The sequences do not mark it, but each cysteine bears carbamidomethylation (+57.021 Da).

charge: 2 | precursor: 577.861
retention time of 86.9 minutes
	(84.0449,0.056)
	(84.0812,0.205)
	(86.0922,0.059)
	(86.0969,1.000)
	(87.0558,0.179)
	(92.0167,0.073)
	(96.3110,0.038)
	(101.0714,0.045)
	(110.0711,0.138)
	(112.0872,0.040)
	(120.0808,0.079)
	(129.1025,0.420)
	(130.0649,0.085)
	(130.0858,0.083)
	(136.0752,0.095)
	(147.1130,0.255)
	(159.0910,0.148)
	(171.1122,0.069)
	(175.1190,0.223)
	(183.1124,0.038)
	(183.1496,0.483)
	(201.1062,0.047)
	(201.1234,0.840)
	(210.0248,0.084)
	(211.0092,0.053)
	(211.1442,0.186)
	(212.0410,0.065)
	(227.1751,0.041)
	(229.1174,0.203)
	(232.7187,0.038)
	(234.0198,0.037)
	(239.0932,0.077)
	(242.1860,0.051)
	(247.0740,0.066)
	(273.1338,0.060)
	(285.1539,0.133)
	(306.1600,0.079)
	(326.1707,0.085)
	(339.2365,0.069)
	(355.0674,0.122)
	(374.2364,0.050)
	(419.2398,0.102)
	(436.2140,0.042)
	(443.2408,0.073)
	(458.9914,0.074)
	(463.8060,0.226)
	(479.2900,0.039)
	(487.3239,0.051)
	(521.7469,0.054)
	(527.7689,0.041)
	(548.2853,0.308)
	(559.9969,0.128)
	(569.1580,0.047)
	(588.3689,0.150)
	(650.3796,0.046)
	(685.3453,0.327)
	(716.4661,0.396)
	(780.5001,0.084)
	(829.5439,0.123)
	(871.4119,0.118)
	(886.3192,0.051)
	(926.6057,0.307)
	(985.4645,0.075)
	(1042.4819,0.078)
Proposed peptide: DLPIKTINIK (99%)
PTMs: none
Formula: C53H95N13O15
Calculated mass: 1153.7071 Da
Intensity explained: 59%
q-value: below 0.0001
Protein match: Uncharacterized protein (LtaPh_2824300, A0A640KLN4)
Taxon: Leishmania tarentolae
Neutral mass: 1153.707 Da
Residues whose order the peaks leave open: D1-L2, N8-I9
Identified fragments: 84.0812 is immonium K-NH3, 86.0969 is immonium L/I, 87.0558 is immonium N, 129.1025 is y1-H2O+, 130.0858 is y1-NH3+, 147.1130 is y1+, 183.1496 is internal LP-CO, 201.1234 is a2+, 211.1442 is internal LP, 229.1174 is b2+, 242.1860 is y2-H2O+, 326.1707 is b3+, 339.2365 is internal PIK, 374.2364 is y3+, 463.8060 is y8++, 487.3239 is y4+, 588.3689 is y5+, 650.3796 is b6-H2O+, 716.4661 is y6+, 829.5439 is y7+, 926.6057 is y8+
Probably mixed in: IGNWHELMR (2+), giving 171.1122 is b2+, 175.1190 is y1+, 285.1539 is b3+, 306.1600 is y2+, 419.2398 is y3+, 548.2853 is y4+, 685.3453 is y5+, 985.4645 is y7+, 1042.4819 is y8+

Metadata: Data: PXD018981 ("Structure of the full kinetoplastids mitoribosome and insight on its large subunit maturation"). Organisms in this study: Leishmania tarentolae and Trypanosoma cruzi cruzi. Digested with trypsin. Tandem mass spectra were obtained on Q Exactive.